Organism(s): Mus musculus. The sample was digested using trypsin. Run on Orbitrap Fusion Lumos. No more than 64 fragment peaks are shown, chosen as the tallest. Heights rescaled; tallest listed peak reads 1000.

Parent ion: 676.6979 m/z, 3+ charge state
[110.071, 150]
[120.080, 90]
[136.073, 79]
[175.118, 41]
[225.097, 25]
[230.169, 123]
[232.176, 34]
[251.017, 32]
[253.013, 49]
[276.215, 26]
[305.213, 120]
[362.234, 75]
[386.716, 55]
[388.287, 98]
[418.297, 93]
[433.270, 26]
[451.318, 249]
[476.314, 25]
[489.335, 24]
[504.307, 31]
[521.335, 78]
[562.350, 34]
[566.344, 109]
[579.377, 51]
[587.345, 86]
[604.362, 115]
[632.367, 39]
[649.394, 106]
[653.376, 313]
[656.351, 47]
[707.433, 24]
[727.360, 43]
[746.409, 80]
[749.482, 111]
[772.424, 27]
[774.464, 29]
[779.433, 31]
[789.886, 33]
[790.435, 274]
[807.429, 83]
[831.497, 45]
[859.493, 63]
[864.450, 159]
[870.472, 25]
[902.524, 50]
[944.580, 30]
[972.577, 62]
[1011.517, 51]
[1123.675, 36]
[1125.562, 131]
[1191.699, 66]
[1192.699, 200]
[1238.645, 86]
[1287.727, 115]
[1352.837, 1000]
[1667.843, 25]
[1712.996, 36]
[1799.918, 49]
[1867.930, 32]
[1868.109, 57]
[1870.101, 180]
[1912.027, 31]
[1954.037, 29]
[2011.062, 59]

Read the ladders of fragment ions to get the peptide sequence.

The precursor at m/z 676.6979 with charge 3+ has a neutral mass of 2027.072 Da.

In the y series, reading runs from the C-terminus and begins at water plus a proton (19.018):
y1 451.318: +432.300 = K(+304.21)
y2 566.344: +115.026 = D
y3 653.376: +87.032 = S
y4 790.435: +137.059 = H
The gap from the last y ion to the whole peptide (MH+) is 1237.64, which corresponds to unidentified residues

From the N-terminus, the b series, with one proton (1.007) as its origin:
b1 362.234: +361.227 = G with the terminal +304.21
b3 587.345: +225.111 = a gap, perhaps P + Q
b5 807.429: +220.084 = a gap, perhaps G + Y
b6 864.450: +57.021 = G
b7 1011.517: +147.067 = F
b8 1125.562: +114.045 = N
b9 1238.645: +113.083 = L/I

Together the steps give [+304.2071]-G(225.111 Da)(220.084 Da)GFNLHSDK[+304.2071], with each open stretch written as its mass. Any L could be I.

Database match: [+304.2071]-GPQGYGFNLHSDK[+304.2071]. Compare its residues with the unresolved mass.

225.111 Da is PQ, whose residues add up to 225.111.
220.084 Da is GY, whose residues add up to 220.085.
Its calculated mass is 2027.072 Da, and the precursor gives 2027.072.

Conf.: 0.99
Identified fragments:
ion	m/z
y(1)	451.318
y(2)	566.344
y(3)	653.376
y(4)	790.435
b(1)	362.234
b(3)	587.345
b(5)	807.429
b(6)	864.450
b(7)	1011.517
b(8)	1125.562
b(9)	1238.645
y(4)-H2O	772.424
y(4)-H2O 2+	386.716
a(5)	779.433
immonium H	110.071
immonium F	120.080
immonium Y	136.073
whole tag	305.213